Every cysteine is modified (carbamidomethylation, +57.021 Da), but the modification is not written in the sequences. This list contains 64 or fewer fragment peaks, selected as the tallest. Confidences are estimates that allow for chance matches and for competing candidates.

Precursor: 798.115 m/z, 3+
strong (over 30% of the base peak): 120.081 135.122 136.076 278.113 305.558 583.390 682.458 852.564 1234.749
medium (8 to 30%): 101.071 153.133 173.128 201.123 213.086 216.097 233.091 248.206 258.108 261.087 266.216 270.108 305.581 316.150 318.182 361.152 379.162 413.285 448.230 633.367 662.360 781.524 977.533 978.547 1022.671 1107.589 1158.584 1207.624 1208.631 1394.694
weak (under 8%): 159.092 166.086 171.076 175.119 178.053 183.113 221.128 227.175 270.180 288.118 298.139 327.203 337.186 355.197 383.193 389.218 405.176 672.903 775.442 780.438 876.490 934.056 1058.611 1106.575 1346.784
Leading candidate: YNTFGEALK[+6.0201]QPDGIAVVGIFLK[+6.0201] - almost certain
Modifications: a heavy SILAC label on K9 and a heavy SILAC label on K22
Formula: C100[13C]12H174N26O31
Monoisotopic mass: 2391.3241 Da
Matched intensity: 66%
Bonds covered: 12 of 21
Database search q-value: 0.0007
Protein: Carbonic anhydrase 3 (Ca3, P16015)
Location: 127-148
Peak labels:
136.076: imm. Y
278.113: b_2
1234.749: y_12
135.122: y_1-H2O
852.564: y_8
120.081: imm. F
583.390: y_5
682.458: y_6
413.285: y_3
379.162: b_3
781.524: y_7
361.152: b_3-H2O
261.087: b_2-NH3
258.108: GEA internal
101.071: imm. Q
270.108: PDG internal
153.133: y_1
1022.671: y_10
266.216: y_2
318.182: GIF internal
1158.584: b_10
248.206: y_2-H2O
216.097: NT internal
213.086: PD internal
405.176: FGEA internal
934.056: y_18++
672.903: y_13-H2O++
383.193: PDGI internal
270.180: AVV internal
327.203: AVVG internal

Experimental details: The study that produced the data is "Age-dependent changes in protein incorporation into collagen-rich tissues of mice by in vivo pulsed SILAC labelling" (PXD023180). Sample species: Mus musculus. The sample was digested using trypsin. The method of fragmentation was HCD.